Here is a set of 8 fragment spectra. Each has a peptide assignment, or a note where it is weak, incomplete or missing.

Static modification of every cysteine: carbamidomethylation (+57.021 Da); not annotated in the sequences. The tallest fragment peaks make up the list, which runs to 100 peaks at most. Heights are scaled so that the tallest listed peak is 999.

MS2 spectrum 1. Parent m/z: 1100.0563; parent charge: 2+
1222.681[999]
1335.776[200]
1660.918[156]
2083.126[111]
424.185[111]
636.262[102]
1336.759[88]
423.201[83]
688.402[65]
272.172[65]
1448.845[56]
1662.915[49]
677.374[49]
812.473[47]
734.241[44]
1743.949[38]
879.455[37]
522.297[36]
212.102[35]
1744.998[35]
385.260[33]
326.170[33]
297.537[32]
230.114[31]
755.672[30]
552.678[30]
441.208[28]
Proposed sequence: QTQT(+79.97)PDLLPEALEAQVLPR
Confidence in the match: high
Alternatives: none close
Labelled peaks: [(212.102, "b2-18"), (230.114, "b2"), (272.172, "y2"), (326.170, "PDL internal"), (385.260, "y3"), (441.208, "b4-98"), (734.241, "b6-17"), (812.473, "y7"), (879.455, "b8-98"), (1222.681, "y11"), (1335.776, "y12"), (1448.845, "y13"), (1660.918, "y15"), (1743.949, "y16-98")]

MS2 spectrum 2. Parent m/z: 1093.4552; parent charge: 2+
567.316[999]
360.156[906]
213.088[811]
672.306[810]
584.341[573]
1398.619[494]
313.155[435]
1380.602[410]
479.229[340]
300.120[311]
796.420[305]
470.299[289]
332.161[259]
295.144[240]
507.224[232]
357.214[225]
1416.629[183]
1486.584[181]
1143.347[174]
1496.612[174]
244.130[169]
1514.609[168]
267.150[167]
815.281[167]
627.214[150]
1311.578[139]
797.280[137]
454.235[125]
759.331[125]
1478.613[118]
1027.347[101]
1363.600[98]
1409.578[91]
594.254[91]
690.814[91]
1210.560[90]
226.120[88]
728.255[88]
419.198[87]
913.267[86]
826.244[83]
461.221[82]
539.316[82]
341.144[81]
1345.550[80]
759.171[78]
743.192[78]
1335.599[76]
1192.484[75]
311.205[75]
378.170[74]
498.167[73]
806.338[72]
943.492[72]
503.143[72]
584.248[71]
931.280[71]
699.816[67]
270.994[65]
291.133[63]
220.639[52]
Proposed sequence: KDILNPDS(+79.97)SM(+15.99)ETSPDFFF
Confidence in the match: low
Alternatives: KDILNPDSS(+79.97)M(+15.99)ETSPDFFF (low)
Labelled peaks for the leading candidate: [(226.120, "b2-18"), (244.130, "b2"), (295.144, "y2-18"), (300.120, "SPD internal"), (313.155, "y2"), (357.214, "b3"), (360.156, "PDF internal"), (470.299, "b4"), (507.224, "PDFF internal"), (567.316, "b5-17"), (584.341, "b5"), (672.306, "y5"), (743.192, "PDS(+79.97)SM(+15.99)E internal"), (759.331, "y6"), (796.420, "b7"), (806.338, "b14^2+"), (1409.578, "b12-18"), (1416.629, "b13-98"), (1496.612, "b13-18"), (1514.609, "b13")]

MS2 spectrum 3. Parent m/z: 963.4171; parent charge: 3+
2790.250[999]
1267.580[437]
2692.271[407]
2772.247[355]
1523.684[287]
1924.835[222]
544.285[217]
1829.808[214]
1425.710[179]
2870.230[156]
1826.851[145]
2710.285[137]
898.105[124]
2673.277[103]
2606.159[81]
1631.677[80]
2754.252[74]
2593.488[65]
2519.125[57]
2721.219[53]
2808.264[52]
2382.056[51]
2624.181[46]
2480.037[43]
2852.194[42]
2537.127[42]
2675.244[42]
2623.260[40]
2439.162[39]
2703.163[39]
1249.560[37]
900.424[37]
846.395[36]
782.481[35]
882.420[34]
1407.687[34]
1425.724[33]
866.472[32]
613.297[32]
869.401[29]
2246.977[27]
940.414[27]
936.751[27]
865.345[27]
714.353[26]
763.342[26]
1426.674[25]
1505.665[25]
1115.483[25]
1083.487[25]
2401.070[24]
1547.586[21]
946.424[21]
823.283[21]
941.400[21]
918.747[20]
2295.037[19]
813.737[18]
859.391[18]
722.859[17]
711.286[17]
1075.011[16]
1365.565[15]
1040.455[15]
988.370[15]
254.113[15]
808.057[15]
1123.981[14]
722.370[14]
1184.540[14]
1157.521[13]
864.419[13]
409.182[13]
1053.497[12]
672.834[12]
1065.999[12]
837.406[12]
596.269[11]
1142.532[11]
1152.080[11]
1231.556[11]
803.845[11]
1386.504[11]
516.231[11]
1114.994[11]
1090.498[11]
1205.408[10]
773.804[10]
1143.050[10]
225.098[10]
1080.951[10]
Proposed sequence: SPSHSSSNRPFT(+79.97)PPTSTGGSKS(+79.97)PGSAGR
Confidence in the match: moderate
Alternatives: none close
Labelled peaks: [(254.113, "b3-18"), (409.182, "b4"), (544.285, "y6"), (613.297, "y7-98"), (711.286, "y7"), (940.414, "b9"), (1040.455, "y11"), (1080.951, "b21-17^2+"), (1123.981, "b22-98^2+"), (1184.540, "b11"), (1267.580, "b12-98"), (1365.565, "b12"), (1425.710, "y16-98"), (1505.665, "y16-18"), (1523.684, "y16"), (2246.977, "b22-98"), (2295.037, "y23-98"), (2382.056, "y24-98"), (2401.070, "b24-98"), (2480.037, "y24"), (2519.125, "y25-98"), (2606.159, "y26-98")]

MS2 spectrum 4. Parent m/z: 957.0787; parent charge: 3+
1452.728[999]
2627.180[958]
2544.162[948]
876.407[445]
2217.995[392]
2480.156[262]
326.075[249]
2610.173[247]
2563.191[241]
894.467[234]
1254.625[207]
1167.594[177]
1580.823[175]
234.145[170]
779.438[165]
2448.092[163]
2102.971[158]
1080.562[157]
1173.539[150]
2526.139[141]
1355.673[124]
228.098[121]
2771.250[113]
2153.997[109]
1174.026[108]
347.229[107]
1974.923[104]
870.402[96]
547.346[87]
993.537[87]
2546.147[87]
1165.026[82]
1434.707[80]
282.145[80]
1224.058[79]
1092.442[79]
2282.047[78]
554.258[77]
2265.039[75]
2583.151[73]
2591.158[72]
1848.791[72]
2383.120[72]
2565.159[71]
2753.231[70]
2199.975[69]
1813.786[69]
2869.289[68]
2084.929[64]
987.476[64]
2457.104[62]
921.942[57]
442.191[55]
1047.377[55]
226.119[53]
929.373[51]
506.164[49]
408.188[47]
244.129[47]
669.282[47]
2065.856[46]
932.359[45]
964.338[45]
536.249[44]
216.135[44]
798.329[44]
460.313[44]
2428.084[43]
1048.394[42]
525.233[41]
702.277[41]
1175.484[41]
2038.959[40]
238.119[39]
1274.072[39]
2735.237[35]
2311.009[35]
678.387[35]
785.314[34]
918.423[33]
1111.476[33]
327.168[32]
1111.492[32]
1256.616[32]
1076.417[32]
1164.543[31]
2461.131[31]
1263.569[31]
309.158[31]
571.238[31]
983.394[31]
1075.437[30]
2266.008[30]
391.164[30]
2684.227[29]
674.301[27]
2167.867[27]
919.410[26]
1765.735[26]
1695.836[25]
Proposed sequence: SGT(+79.97)PTQDEMM(+15.99)DKPTSSSVDTMSLLSK
Confidence in the match: moderate
Alternatives: S(+79.97)GTPTQDEMM(+15.99)DKPTSSSVDTMSLLSK (very low)
Labelled peaks for the leading candidate: [(216.135, "y2-18"), (228.098, "b3-98"), (234.145, "y2"), (244.129, "DK internal"), (309.158, "PTQ-18 internal"), (326.075, "b3"), (327.168, "PTQ internal"), (347.229, "y3"), (391.164, "M(+15.99)DK internal"), (442.191, "PTQD internal"), (460.313, "y4"), (506.164, "b5-18"), (547.346, "y5"), (554.258, "b6-98"), (571.238, "PTQDE internal"), (669.282, "b7-98"), (678.387, "y6"), (702.277, "PTQDEM internal"), (779.438, "y7"), (798.329, "b8-98"), (894.467, "y8"), (921.942, "y17^2+"), (929.373, "b9-98"), (987.476, "y18^2+"), (993.537, "y9"), (1080.562, "y10"), (1165.026, "y21-17^2+"), (1167.594, "y11"), (1173.539, "y21^2+"), (1224.058, "y22^2+"), (1254.625, "y12"), (1263.569, "y23-18^2+"), (1355.673, "y13"), (1434.707, "y14-18"), (1452.728, "y14"), (1580.823, "y15"), (1695.836, "y16"), (2038.959, "y19-64"), (2102.971, "y19"), (2153.997, "y20-64"), (2199.975, "y20-18"), (2217.995, "y20"), (2282.047, "y21-64"), (2383.120, "y22-64"), (2480.156, "y23-64"), (2526.139, "y23-18"), (2544.162, "y23"), (2627.180, "y24-98"), (2684.227, "y25-98")]

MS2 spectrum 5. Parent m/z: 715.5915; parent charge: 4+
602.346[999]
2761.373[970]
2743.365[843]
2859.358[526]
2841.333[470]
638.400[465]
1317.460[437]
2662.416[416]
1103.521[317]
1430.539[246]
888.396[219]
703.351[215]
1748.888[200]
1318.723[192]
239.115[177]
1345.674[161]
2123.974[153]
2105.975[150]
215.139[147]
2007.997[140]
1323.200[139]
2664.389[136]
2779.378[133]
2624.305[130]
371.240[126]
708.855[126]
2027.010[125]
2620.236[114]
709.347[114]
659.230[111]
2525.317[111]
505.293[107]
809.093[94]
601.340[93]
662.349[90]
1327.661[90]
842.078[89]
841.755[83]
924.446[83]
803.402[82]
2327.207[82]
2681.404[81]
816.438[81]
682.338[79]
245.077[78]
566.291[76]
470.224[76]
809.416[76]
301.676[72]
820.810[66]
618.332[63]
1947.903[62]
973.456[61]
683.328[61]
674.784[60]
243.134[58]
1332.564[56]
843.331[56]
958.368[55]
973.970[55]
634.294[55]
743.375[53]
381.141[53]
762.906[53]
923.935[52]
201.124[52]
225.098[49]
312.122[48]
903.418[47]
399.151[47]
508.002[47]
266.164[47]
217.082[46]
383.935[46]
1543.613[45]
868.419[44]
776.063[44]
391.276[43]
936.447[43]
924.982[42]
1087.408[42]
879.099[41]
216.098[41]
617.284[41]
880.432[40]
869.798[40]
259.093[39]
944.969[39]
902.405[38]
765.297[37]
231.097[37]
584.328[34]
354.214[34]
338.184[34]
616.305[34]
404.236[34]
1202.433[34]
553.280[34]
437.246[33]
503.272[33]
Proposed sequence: HTVVEHLVSHHS(+79.97)PQRTES(+79.97)PGIPVR
Confidence in the match: moderate
Alternatives: HTVVEHLVSHHS(+79.97)PQRT(+79.97)ESPGIPVR (very low); HTVVEHLVS(+79.97)HHSPQRTES(+79.97)PGIPVR (very low)
Labelled peaks for the leading candidate: [(239.115, "b2"), (338.184, "b3"), (354.214, "y3-17"), (371.240, "y3"), (437.246, "b4"), (566.291, "b5"), (638.400, "y6"), (703.351, "b6"), (708.855, "y12^2+"), (743.375, "y13-98^2+"), (816.438, "b7"), (880.432, "y15-98^2+"), (923.935, "y16-98^2+"), (1318.723, "y12-98"), (1345.674, "b12-98"), (2123.974, "b18-98"), (2624.305, "y23-98"), (2859.358, "parent")]

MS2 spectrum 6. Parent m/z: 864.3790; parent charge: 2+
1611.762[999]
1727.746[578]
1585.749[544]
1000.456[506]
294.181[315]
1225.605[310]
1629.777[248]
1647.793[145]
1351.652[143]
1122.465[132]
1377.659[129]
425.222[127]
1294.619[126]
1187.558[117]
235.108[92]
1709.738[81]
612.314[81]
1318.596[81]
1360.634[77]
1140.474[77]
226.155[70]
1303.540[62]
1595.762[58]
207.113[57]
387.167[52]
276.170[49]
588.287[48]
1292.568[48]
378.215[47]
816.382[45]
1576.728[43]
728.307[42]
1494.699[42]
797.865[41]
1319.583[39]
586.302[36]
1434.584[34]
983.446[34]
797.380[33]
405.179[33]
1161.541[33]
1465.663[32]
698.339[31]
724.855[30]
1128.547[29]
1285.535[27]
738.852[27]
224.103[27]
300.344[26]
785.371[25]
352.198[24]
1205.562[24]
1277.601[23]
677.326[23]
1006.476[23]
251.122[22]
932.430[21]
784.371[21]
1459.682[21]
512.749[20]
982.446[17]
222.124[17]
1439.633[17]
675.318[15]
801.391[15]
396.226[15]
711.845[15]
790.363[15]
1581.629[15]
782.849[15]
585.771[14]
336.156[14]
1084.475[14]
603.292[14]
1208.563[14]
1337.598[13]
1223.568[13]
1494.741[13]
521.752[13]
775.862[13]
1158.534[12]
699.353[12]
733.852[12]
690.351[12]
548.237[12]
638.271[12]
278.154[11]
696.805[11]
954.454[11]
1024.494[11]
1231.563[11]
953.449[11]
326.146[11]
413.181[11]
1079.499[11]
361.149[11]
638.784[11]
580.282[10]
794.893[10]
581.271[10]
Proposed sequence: YATS(+79.97)PKPNNSYMFK
Confidence in the match: very high
Alternatives: none close
Labelled peaks: [(207.113, "a2"), (235.108, "b2"), (276.170, "y2-18"), (294.181, "y2"), (326.146, "PNN internal"), (336.156, "b3"), (405.179, "b4-98"), (413.181, "b7^2+"), (425.222, "y3"), (521.752, "b10-98^2+"), (588.287, "y4"), (675.318, "y5"), (696.805, "y11^2+"), (698.339, "y12-98^2+"), (728.307, "b6"), (733.852, "y13-98^2+"), (782.849, "y13^2+"), (982.446, "y8-18"), (1000.456, "y8"), (1122.465, "b10-18"), (1128.547, "y9"), (1140.474, "b10"), (1205.562, "b11-98"), (1225.605, "y10"), (1285.535, "b11-18"), (1294.619, "y11-98"), (1303.540, "b11"), (1434.584, "b12"), (1727.746, "parent")]

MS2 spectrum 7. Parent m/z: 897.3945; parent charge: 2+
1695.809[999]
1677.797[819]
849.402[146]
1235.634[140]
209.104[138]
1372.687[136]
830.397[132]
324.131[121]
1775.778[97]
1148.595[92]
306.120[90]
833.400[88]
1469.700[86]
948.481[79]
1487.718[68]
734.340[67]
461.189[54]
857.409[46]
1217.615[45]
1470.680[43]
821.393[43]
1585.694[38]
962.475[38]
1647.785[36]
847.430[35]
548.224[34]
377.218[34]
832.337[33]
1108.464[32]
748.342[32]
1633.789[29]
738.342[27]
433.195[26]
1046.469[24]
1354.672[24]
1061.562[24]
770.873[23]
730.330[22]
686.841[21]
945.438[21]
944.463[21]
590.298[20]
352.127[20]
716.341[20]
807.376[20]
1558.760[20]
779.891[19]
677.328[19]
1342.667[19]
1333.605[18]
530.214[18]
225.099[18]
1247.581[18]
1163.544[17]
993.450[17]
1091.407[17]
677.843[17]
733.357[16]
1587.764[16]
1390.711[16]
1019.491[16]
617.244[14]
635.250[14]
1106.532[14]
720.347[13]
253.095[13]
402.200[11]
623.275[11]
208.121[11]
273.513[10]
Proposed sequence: HADHSSLTLGSGSS(+79.97)TTR
Confidence in the match: low
Alternatives: HADHSSLTLGSGS(+79.97)STTR (low)
Labelled peaks for the leading candidate: [(209.104, "b2"), (306.120, "b3-18"), (324.131, "b3"), (377.218, "y3"), (433.195, "a4"), (461.189, "b4"), (530.214, "b5-18"), (548.224, "b5"), (590.298, "y6-98"), (617.244, "b6-18"), (635.250, "b6"), (677.328, "y7-98"), (686.841, "y14-98^2+"), (720.347, "a7"), (730.330, "b7-18"), (734.340, "y8-98"), (748.342, "b7"), (779.891, "y16-98^2+"), (821.393, "a8"), (832.337, "y8"), (847.430, "y9-98"), (849.402, "b8"), (944.463, "b9-18"), (948.481, "y10-98"), (962.475, "b9"), (1019.491, "b10"), (1046.469, "y10"), (1061.562, "y11-98"), (1106.532, "b11"), (1148.595, "y12-98"), (1163.544, "b12"), (1235.634, "y13-98"), (1333.605, "y13"), (1372.687, "y14-98"), (1470.680, "y14"), (1487.718, "y15-98"), (1558.760, "y16-98"), (1585.694, "y15")]

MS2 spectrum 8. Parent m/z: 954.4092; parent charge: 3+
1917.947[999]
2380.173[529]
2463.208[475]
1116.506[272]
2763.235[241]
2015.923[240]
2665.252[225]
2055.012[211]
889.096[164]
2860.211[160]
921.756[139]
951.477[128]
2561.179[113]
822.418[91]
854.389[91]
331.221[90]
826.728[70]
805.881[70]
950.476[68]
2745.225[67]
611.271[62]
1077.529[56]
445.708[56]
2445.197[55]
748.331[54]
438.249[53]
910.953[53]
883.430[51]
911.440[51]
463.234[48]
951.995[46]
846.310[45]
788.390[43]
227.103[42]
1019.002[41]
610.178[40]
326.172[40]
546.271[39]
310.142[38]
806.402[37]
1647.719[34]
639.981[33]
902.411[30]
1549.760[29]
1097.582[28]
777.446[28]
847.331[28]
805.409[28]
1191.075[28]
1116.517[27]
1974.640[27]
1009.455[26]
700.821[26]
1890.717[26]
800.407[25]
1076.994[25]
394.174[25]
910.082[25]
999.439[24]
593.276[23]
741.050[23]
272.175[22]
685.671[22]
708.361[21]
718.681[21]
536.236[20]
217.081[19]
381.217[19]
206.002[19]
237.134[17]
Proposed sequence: S(+79.97)DTPEVHPPLPISQS(+79.97)PENESNDRR
Confidence in the match: low
Alternatives: SDT(+79.97)PEVHPPLPISQS(+79.97)PENESNDRR (low)
Labelled peaks for the leading candidate: [(217.081, "DT internal"), (227.103, "PE internal"), (237.134, "VH internal"), (326.172, "PEV internal"), (331.221, "y2"), (445.708, "y7^2+"), (463.234, "PEVH internal"), (610.178, "b5"), (611.271, "b6-98"), (748.331, "b7-98"), (805.881, "y14-98^2+"), (846.310, "b7"), (902.411, "y15-18^2+"), (910.953, "y16-98^2+"), (921.756, "parent-98^3+"), (1076.994, "y18^2+"), (1116.506, "y9"), (1917.947, "y17-98"), (2015.923, "y17"), (2055.012, "y18-98"), (2380.173, "y21-98"), (2561.179, "y22-18")]

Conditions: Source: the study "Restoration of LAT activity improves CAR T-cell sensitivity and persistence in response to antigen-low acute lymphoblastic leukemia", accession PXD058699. organism=Homo sapiens. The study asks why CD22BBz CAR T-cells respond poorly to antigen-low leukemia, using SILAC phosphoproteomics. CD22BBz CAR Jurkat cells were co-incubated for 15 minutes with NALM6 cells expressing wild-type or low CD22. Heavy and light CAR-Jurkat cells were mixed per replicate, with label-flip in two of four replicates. The protease here was trypsin. These spectra were measured on Q Exactive HF-X. Where isotope peaks gave a fragment's charge, it was converted to its singly charged m/z.